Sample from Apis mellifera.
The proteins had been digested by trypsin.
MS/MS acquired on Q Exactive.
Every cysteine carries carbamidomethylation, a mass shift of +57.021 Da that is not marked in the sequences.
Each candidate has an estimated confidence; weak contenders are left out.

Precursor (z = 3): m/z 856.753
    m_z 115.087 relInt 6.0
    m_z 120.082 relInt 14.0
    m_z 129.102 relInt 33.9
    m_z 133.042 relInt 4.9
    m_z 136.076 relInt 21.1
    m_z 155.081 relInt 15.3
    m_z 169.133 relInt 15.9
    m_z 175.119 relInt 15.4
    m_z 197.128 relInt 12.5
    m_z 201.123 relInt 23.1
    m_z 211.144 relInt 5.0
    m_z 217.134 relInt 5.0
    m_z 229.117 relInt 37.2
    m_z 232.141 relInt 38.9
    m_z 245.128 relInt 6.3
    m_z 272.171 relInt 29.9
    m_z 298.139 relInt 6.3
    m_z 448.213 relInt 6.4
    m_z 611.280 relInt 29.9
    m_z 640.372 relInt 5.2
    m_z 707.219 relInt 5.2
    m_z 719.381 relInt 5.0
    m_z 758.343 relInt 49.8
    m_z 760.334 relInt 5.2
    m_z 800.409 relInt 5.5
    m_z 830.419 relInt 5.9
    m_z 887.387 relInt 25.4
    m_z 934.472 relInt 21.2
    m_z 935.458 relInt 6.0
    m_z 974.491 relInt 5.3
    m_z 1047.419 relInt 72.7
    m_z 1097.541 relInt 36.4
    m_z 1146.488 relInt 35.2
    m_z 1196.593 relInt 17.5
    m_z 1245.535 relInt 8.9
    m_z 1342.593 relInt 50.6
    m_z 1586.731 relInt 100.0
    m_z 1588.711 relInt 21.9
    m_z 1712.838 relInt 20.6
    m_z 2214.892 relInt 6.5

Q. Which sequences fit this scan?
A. IDVDGSGPLKPFPVVCEFYTDGR - near certain

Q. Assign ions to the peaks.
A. 1586.731 (y13), 1047.419 (y8), 1342.593 (y11), 758.343 (y6), 232.141 (y2), 229.117 (b2), 1146.488 (y9), 611.280 (y5), 887.387 (y7), 201.123 (a2), 136.076 (immonium Y), 169.133 (internal PV-CO), 175.119 (y1), 155.081 (internal GP), 120.082 (immonium F), 197.128 (internal PV), 448.213 (y4), 245.128 (internal PF), 217.134 (internal PF-CO), 211.144 (internal PL), 133.042 (immonium C(cam))

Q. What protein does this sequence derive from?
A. Neurexin-4 isoform X1 (LOC551807, A0A7M7MMK6), residues 584 to 606.

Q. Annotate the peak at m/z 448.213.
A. Assignment for m/z 448.213: y4, i.e. the last 4 residues (TDGR), charge 1+.

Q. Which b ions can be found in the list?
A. b2.

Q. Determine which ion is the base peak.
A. The signal at m/z 1586.731 corresponds to y13, namely the last 13 residues (PFPVVCEFYTDGR), charge 1+.